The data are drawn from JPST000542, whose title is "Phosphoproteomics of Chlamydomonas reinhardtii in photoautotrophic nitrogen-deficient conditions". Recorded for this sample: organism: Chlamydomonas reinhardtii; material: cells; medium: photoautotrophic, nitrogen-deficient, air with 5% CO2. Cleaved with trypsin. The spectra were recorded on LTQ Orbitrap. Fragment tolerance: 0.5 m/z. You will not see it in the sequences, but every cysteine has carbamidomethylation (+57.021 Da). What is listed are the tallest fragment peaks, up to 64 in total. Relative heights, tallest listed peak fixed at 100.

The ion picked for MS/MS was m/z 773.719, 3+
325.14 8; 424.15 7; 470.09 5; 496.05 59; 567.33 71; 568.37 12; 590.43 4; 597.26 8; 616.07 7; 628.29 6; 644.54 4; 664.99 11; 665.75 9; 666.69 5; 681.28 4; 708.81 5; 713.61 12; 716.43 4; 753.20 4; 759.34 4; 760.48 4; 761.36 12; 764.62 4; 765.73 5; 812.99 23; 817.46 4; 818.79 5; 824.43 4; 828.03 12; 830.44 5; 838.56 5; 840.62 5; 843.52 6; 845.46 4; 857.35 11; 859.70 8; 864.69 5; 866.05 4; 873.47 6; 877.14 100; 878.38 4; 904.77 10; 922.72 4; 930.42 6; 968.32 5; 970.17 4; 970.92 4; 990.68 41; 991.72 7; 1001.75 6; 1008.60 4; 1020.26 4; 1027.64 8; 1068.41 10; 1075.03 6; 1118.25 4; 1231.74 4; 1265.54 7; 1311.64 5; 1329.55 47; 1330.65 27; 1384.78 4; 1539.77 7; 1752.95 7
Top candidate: AVS(ph)PFIFSDEGVPINVPPPTR
Probability: 0.90
Modifications: phosphorylation on S3
Formula: C104H160N25O33P
Theoretical neutral mass: 2318.1348 Da
Backbone bonds with an ion: 6 of 20
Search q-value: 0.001
Peak identities: y5 567.33; y9 990.68; y9^2+ 496.05; y15^2+ 812.99; y19^2+ 1075.03; b12 1329.55; b13^2+ 713.61; b14 1539.77; b16 1752.95; b16^2+ 877.14; b6-98 597.26; b7-18 824.43; b12-98 1231.74; b12-18 1311.64; b13-98^2+ 664.99; b14-18^2+ 761.36; y5 iso1 568.37; b12 iso1 1330.65